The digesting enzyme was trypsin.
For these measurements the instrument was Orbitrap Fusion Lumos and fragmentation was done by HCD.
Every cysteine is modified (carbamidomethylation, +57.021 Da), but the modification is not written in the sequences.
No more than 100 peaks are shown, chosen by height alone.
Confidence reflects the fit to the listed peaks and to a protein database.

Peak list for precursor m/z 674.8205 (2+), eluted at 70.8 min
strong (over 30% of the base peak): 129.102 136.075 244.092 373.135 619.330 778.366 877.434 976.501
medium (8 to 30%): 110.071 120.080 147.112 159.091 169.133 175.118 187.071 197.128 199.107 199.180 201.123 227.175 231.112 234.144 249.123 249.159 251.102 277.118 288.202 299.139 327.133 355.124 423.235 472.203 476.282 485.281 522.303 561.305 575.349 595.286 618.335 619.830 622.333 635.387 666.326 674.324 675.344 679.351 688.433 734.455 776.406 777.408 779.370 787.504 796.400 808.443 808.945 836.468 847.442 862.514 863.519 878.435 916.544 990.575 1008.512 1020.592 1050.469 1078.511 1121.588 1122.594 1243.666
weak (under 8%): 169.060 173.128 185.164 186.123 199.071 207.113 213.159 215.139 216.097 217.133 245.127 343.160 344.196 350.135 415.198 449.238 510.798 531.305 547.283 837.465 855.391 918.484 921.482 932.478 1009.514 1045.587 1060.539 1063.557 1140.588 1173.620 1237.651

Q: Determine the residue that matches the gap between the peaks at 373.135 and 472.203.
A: A gap of 99.068 fits valine (V), residue mass 99.068.

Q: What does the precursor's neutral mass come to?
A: Neutral mass = 2 × (m/z − 1.00728) = 1347.626 Da.

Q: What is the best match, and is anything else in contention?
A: [Acetyl]-SGGEVVCSGWLR (prob. 0.99)

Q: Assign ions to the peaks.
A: y7 = 877.43, y6 = 778.37, b4 = 373.14, b3 = 244.09, y8 = 976.50, y1 = 175.12, b5 = 472.20, imm W = 159.09, y7 iso1 = 878.44, y5 = 618.34, b2 = 187.07, b4-H2O = 355.12, y6 iso1 = 779.37, y2 = 288.20, y4 = 531.31, internal-GGEV = 343.16, b2-H2O = 169.06, a3 = 216.10

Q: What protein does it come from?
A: GRB2-associated-binding protein 1 (GAB1, Q13480), residues 2 to 13.

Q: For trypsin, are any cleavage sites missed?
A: No missed sites.

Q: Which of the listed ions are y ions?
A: y1, y2, y4, y5, y6, y7 and y8.